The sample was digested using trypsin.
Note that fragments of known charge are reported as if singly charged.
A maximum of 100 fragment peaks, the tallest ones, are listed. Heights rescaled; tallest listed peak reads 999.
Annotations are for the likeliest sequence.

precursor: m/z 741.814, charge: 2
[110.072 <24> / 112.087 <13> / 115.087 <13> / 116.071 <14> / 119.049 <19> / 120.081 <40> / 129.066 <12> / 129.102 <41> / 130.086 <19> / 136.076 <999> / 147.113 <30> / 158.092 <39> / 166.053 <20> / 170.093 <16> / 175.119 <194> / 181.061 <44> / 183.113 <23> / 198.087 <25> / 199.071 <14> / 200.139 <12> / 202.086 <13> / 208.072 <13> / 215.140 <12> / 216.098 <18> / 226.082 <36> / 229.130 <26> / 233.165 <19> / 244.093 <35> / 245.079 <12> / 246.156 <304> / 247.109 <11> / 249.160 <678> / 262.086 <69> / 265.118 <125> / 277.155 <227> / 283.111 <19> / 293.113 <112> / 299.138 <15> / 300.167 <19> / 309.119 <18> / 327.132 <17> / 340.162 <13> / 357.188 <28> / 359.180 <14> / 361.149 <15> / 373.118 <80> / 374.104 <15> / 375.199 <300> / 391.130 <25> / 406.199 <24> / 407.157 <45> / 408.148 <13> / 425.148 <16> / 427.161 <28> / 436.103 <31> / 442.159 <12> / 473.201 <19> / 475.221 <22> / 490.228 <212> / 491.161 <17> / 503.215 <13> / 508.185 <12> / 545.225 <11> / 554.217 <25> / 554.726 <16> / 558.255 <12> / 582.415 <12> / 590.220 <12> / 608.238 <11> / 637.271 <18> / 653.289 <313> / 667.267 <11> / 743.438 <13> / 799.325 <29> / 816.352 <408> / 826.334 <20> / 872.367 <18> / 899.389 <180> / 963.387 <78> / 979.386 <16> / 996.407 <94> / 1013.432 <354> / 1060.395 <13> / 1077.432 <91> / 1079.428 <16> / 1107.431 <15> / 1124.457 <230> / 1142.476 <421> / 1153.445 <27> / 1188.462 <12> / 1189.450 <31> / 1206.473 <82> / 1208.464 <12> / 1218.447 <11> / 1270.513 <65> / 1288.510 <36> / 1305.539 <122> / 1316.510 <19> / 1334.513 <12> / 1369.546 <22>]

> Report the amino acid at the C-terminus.
The residue is arginine (R).

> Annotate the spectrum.
immonium R-NH3 at 112.09 | immonium Y at 136.08 | y1-NH3 at 158.09 | y1 at 175.12 | int EN-CO at 216.10 | int EN-H2O at 226.08 | y2-NH3 at 229.13 | int EN at 244.09 | int DE at 245.08 | y2 at 246.16 | a2 at 249.16 | int NM(+15.99) at 262.09 | int YE-CO at 265.12 | b2 at 277.16 | int YE at 293.11 | int YY-CO at 299.14 | int YY at 327.13 | y3-H2O at 357.19 | int ENM(+15.99)-H2O at 373.12 | y3 at 375.20 | int ENM(+15.99) at 391.13 | b3 at 406.20 | int YEN at 407.16 | int NM(+15.99)Y at 425.15 | int YYD at 442.16 | y4-NH3 at 473.20 | y4 at 490.23 | b4-NH3 at 503.22 | y5 at 653.29 | y6-NH3 at 799.33 | y6 at 816.35 | y7-CH4SO at 899.39 | y7 at 963.39 | y8-CH4SO at 1013.43 | y8 at 1077.43 | y9-CH4SO at 1142.48 | y9-H2O at 1188.46 | y9-NH3 at 1189.45 | y9 at 1206.47 | y10-CH4SO at 1305.54 | y10 at 1369.55

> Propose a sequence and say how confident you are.
IYENM(+15.99)YYDEAR
Probability: 99%